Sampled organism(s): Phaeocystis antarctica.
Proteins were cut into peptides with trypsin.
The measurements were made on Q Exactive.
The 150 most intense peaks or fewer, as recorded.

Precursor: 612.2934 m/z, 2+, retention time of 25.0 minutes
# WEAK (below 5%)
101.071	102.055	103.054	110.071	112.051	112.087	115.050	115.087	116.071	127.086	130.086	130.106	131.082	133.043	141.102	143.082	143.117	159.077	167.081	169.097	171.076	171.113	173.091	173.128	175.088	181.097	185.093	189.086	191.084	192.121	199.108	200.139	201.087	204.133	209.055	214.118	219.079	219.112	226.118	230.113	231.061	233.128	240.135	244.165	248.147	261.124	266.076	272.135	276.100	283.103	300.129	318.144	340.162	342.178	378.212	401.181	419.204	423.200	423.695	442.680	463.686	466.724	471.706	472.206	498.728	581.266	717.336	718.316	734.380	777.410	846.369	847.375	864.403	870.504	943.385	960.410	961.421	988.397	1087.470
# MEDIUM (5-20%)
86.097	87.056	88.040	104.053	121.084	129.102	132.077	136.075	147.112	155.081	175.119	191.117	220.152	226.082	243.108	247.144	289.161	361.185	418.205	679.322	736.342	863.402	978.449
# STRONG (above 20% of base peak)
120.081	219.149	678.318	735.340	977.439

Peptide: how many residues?
Its length is 10 residues.

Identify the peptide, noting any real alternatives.
FVNQGPYENR
How sure: 0.99
Alternative assignments: none

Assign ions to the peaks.
175.119: y1 | 289.161: y2 | 418.205: y3 | 581.266: y4 | 678.318: y5 | 735.340: y6 | 863.402: y7 | 977.439: y8 | 247.144: b2 | 361.185: b3 | 272.135: y2-NH3 | 401.181: y3-NH3 | 717.336: y6-H2O | 718.316: y6-NH3 | 846.369: y7-NH3 | 423.200: y7-H2O^2+ | 423.695: y7-NH3^2+ | 960.410: y8-NH3 | 219.149: a2 | 127.086: internal GP-CO | 155.081: internal GP | 214.118: internal VN | 233.128: internal PY-CO | 243.108: internal NQ | 261.124: internal PY | 300.129: internal NQG | 318.144: internal GPY | 342.178: internal VNQ | 87.056: imm(N) | 101.071: imm(Q) | 102.055: imm(E) | 112.087: imm(R-NH3) | 120.081: imm(F) | 136.075: imm(Y) | 121.084: imm(F) M+1 | 220.152: a2 M+1 | 248.147: b2 M+1 | 419.204: y3 M+1 | 679.322: y5 M+1 | 736.342: y6 M+1 | 847.375: y7-NH3 M+1 | 864.403: y7 M+1 | 961.421: y8-NH3 M+1 | 978.449: y8 M+1

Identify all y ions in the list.
y1, y2, y3, y4, y5, y6, y7 and y8.